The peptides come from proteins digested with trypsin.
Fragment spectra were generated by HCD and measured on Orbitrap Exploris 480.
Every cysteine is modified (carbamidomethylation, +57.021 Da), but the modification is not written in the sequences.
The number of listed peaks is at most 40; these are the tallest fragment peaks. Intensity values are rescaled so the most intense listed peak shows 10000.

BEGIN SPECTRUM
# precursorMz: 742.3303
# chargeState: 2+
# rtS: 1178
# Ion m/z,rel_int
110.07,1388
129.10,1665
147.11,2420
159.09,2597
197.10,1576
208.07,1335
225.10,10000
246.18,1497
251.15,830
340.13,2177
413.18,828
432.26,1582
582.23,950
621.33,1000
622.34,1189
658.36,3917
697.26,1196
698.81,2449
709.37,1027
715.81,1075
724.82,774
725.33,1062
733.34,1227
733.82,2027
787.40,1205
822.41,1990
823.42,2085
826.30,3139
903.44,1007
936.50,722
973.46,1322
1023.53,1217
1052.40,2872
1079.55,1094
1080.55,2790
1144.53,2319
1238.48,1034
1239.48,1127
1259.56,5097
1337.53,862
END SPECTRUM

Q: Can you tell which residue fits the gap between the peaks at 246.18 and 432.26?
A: Peak-to-peak difference 186.08; matches tryptophan (W), residue mass 186.08.

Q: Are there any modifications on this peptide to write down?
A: No, none to report.

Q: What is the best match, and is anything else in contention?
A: SHDGNADEPEWVK
Confidence: 99%

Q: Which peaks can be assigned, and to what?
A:
  110.07 immonium H
  129.10 y1-H2O
  147.11 y1
  159.09 immonium W
  197.10 a2
  225.10 b2
  246.18 y2
  340.13 b3
  432.26 y3
  582.23 b6
  658.36 y5
  697.26 b7
  698.81 y12 2+
  733.82 parent-NH3 2+
  787.40 y6
  826.30 b8
  973.46 y8
  1052.40 b10
  1144.53 y10
  1238.48 b11
  1239.48 b11 M+1
  1259.56 y11
  1337.53 b12

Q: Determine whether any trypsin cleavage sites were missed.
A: None.

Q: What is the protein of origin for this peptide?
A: Calumenin (Calu, O35887), residues 219 to 231.

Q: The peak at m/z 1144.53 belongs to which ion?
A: m/z 1144.53 is y10: the last 10 residues (GNADEPEWVK), charge 1+.

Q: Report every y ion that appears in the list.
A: y1, y2, y3, y5, y6, y8, y10, y11 and y12.